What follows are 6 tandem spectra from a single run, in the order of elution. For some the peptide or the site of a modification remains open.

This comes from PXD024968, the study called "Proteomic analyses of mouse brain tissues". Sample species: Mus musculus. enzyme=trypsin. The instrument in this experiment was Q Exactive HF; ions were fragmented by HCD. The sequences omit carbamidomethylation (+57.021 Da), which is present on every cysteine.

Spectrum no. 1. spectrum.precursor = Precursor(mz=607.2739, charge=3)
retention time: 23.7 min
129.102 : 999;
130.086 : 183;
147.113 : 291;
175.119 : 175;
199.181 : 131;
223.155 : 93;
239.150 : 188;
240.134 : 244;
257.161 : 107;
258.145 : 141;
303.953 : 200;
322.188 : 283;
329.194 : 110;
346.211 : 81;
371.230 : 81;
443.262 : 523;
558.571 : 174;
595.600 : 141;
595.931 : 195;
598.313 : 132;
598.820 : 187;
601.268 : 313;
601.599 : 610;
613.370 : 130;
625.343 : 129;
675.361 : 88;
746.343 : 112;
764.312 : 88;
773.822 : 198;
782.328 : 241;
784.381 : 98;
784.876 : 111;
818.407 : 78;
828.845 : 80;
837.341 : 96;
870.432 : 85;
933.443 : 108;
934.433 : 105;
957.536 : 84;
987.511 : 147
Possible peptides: {"QKYEETQAELEASQK with a potassium ion in place of a proton (+37.956 Da) (unlocalised)": "40%"}
Neutral mass: 1818.800 Da
Peak annotations:
mz,ion
147.113,y1
675.361,y6
782.328,y13++
257.161,b2
837.341,b14++
129.102,y1-H2O
130.086,y1-NH3
258.145,y2-NH3
773.822,y13-NH3++
239.150,b2-H2O
240.134,b2-NH3
764.312,b13-H2O++
828.845,b14-NH3++
601.268,precursor-H2O+++
601.599,precursor-NH3+++

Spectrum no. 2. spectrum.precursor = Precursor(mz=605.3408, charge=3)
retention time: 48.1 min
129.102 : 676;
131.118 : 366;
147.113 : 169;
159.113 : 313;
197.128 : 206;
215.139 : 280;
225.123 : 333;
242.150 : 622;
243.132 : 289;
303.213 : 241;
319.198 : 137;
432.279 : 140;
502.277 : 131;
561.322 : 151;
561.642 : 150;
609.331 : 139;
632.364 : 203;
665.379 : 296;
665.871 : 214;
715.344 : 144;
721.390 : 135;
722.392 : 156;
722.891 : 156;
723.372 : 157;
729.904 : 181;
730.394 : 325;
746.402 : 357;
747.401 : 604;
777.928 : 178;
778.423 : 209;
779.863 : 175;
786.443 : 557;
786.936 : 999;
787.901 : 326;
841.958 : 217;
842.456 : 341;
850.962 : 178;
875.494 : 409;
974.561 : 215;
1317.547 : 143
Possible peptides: {"IQLELN[Deamidated]QVKSEIDRK": "65%", "IQLELNQ[Deamidated]VKSEIDRK": "30%"}
The fragments leave the site open.
Neutral mass: 1813.001 Da
Peak annotations for the first candidate:
mz,ion
147.113,y1
303.213,y2
747.401,y6
875.494,y7
974.561,y8
609.331,y10++
665.871,y11++
730.394,y12++
786.936,y13++
850.962,y14++
242.150,b2
129.102,y1-H2O
721.390,y12-H2O++
777.928,y13-H2O++
778.423,y13-NH3++
841.958,y14-H2O++
842.456,y14-NH3++
225.123,b2-NH3
215.139,int LE-CO
243.132,int LE

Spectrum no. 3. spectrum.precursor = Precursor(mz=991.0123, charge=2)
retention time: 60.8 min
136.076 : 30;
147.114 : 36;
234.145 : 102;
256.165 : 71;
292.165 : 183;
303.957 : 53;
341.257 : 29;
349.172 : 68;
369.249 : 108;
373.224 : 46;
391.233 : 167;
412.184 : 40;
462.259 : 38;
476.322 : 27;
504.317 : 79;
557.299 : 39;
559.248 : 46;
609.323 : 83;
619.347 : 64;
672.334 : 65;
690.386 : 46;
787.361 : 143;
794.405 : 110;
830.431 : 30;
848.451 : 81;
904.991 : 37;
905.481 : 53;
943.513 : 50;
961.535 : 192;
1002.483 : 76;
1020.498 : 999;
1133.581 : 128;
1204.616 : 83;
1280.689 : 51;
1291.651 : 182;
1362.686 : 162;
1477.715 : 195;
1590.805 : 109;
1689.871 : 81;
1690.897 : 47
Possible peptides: {"YKVLN[Deamidated]ASAIPEGQFIDSK": "99%"}
Theoretical neutral mass: 1980.0204 Da
Precursor error: -5.2 ppm
Neutral mass: 1980.010 Da
Peak annotations:
mz,ion
147.114,y1
234.145,y2
349.172,y3
462.259,y4
609.323,y5
794.405,y7
1020.498,y9
1133.581,y10
1204.616,y11
1291.651,y12
1362.686,y13
1477.715,y14
1590.805,y15
1689.871,y16
292.165,b2
391.233,b3
504.317,b4
619.347,b5
690.386,b6
848.451,b8
961.535,b9
1002.483,y9-H2O
373.224,b3-H2O
476.322,a4
341.257,int KVL
412.184,int PEGQ
559.248,int PEGQF
672.334,int PEGQFI
136.076,Imm-Y

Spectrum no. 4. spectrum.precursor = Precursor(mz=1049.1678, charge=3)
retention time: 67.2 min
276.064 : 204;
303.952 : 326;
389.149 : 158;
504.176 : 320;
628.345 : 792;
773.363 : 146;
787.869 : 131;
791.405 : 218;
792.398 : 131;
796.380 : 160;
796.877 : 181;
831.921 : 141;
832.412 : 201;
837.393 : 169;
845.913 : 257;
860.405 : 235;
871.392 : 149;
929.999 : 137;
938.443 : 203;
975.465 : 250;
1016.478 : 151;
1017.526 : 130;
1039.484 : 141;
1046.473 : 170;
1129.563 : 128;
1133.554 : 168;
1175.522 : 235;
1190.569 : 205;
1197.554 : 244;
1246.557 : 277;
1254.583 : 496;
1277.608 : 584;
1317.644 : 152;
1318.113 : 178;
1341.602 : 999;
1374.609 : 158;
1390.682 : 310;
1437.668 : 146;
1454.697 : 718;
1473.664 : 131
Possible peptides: {"CDIDIRKDLYANNVLSGGTTM[Oxidation]YPGIADR at M+1": "70%", "CDIDIRKDLYAN[Deamidated]NVLSGGTTM[Oxidation]YPGIADR": "10%", "CDIDIRKDLYANN[Deamidated]VLSGGTTM[Oxidation]YPGIADR": "5%"}
Neutral mass: 3144.482 Da (M+1 peak)
Peak annotations for the first candidate:
mz,ion
628.345,y6
791.405,y7
938.443,y8
1039.484,y9
1197.554,y11
1254.583,y12
1341.602,y13
1454.697,y14
276.064,b2
389.149,b3
504.176,b4
773.363,b6
1016.478,b8
1129.563,b9
796.380,b13++
845.913,b14++
1133.554,y11-CH4SO
1277.608,y13-CH4SO
1437.668,y14-NH3
787.869,b13-NH3++
837.393,b14-NH3++
796.877,b13++ 13C

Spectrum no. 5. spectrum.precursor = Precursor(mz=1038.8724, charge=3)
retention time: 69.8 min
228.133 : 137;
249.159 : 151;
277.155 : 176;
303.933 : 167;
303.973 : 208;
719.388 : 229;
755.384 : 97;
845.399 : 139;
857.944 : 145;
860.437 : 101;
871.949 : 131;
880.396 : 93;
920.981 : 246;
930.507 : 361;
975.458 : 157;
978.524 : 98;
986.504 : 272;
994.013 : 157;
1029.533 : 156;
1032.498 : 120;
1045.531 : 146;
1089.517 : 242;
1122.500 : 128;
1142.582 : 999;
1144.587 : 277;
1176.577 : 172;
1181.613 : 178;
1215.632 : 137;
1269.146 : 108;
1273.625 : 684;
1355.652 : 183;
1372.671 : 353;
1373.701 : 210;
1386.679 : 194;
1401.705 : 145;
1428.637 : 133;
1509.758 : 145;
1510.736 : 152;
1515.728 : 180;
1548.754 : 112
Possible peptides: {"LYTEAWDKDKIQIHVMPDTPEIMLAR at M+1": "90%"}
Theoretical neutral mass: 3112.5726 Da
Source protein: Nebulin (Neb, A0A571BF58)
Neutral mass: 3113.595 Da (M+1 peak)
Peak annotations:
mz,ion
930.507,y8
1045.531,y9
1142.582,y10
1273.625,y11
1372.671,y12
1509.758,y13
755.384,y13++
277.155,b2
1122.500,b9
920.981,b15++
986.504,b16++
1355.652,y12-NH3
249.159,a2

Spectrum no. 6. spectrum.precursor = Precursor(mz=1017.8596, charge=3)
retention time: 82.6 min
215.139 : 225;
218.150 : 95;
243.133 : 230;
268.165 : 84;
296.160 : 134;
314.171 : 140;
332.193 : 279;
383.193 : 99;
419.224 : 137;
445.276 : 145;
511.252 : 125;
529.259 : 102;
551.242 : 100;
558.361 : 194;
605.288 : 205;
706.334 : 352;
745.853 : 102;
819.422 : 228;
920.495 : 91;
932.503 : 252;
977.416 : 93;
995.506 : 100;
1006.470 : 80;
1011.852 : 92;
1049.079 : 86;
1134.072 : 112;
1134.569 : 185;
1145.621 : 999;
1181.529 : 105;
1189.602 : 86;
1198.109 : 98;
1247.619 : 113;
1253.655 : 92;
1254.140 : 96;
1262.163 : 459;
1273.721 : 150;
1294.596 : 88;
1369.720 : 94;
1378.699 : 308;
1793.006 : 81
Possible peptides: {"ELASQPDVDGFLVGGASLKPEFVDIINAK with a sodium ion in place of a proton (+21.982 Da) (unlocalised)": "40%"}
Neutral mass: 3050.557 Da
Peak annotations:
mz,ion
218.150,y2
332.193,y3
445.276,y4
558.361,y5
1145.621,y10
1273.721,y11
1262.163,y24++
1369.720,y26++
243.133,b2
314.171,b3
529.259,b5
977.416,b9
1294.596,b12
1247.619,b24++
1253.655,y24-NH3++
296.160,b3-H2O
383.193,b4-H2O
511.252,b5-H2O
215.139,a2
1011.852,precursor-H2O+++